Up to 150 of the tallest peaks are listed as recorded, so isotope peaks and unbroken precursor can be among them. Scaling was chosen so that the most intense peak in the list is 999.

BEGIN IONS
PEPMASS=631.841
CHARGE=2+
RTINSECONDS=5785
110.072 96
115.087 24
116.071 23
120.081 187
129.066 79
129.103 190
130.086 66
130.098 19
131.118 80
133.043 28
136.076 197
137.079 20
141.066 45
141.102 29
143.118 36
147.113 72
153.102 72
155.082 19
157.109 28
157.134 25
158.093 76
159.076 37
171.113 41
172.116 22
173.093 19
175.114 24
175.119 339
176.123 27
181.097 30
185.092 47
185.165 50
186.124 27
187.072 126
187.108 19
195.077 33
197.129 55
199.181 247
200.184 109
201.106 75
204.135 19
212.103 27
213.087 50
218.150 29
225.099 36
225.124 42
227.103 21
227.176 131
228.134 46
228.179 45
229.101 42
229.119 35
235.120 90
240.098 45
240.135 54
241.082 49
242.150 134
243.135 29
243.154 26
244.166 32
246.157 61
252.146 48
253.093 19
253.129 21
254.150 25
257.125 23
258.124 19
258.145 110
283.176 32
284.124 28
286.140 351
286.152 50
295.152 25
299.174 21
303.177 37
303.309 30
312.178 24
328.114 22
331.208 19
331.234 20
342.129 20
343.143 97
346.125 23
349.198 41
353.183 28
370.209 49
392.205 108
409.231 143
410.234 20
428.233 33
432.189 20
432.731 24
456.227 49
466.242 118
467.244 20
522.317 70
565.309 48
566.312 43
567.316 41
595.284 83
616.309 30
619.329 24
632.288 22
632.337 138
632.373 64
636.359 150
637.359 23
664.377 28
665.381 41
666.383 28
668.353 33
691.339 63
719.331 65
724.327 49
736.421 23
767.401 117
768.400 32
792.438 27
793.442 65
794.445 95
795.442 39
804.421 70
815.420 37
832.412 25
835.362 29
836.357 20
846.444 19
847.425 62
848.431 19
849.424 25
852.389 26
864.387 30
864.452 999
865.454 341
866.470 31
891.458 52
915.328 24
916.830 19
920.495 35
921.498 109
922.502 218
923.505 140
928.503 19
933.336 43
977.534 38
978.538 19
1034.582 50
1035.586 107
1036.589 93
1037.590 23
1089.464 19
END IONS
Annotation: y1 (175.119), y2 (312.178), y3 (409.231), y4 (522.317), y5 (636.359), y6 (767.401), y7 (864.452), y7++ (432.731), y8 (977.534), b2 (187.072), b3 (286.140), y1-H2O (157.109), y1-NH3 (158.093), y2-NH3 (295.152), y3-NH3 (392.205), y5-NH3 (619.329), y7-NH3 (847.425), a2 (159.076), a3 (258.145), PMN internal (343.143), IPMN internal (456.227), immonium H (110.072), y1 M+1 (176.123), y3 M+1 (410.234), y5 M+1 (637.359), y6 M+1 (768.400), y7-NH3 M+1 (848.431), y7 M+1 (865.454), y8 M+1 (978.538)
ID: ADVIPMNLPHR
Match confidence: 99%
Also possible: none close
Molecular formula: C55H91N17O15S; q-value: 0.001; Measured neutral mass: 1261.667 Da; Specificity: one end was not made by the enzyme

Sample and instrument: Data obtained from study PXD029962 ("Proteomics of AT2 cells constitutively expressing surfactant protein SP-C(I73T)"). Species of origin: Mus musculus. Sample conditions: strain: C57BL/6J; material: isolated lung alveolar type 2 cells; genotype: Sftpc I73T knock-in (I73T/CreERT). Protease for the digest: trypsin. Acquisition: HCD on Q Exactive HF.